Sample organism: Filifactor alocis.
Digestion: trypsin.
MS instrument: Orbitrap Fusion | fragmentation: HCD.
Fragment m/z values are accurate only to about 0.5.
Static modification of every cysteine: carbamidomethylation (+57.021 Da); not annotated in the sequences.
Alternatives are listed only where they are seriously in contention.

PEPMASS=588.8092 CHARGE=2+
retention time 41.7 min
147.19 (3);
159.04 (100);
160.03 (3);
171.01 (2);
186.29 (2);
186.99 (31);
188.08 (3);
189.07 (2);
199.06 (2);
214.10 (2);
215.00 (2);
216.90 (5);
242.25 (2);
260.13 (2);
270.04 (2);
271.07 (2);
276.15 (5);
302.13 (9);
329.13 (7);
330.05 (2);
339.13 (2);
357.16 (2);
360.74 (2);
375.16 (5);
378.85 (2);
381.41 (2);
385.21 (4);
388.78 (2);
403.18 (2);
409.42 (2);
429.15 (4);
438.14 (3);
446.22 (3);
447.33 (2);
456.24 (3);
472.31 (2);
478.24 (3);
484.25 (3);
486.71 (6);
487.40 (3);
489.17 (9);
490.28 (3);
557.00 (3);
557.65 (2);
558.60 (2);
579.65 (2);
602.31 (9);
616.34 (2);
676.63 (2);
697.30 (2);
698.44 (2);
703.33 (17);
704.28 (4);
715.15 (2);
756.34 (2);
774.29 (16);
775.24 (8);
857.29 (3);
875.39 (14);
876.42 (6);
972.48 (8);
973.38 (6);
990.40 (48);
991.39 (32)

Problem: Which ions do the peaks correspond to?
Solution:
m/z 276.15: y2
m/z 489.17: y4
m/z 602.31: y5
m/z 703.33: y6
m/z 774.29: y7
m/z 875.39: y8
m/z 438.14: y8++
m/z 990.40: y9
m/z 186.99: b2
m/z 302.13: b3
m/z 403.18: b4
m/z 357.16: y3-H2O
m/z 756.34: y7-H2O
m/z 972.48: y9-H2O
m/z 385.21: b4-H2O
m/z 159.04: a2
m/z 490.28: y4 isotope
m/z 704.28: y6 isotope
m/z 775.24: y7 isotope
m/z 876.42: y8 isotope
m/z 991.39: y9 isotope

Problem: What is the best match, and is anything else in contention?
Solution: SVDTATINVEK, probability 0.99

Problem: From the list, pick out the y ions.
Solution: y2, y4, y5, y6, y7, y8 and y9.

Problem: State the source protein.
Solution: S-layer domain protein (HMPREF0389_01452, D6GTL4), residues 234 to 244.

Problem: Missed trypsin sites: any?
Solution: None present.

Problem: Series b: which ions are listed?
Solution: b2, b3 and b4.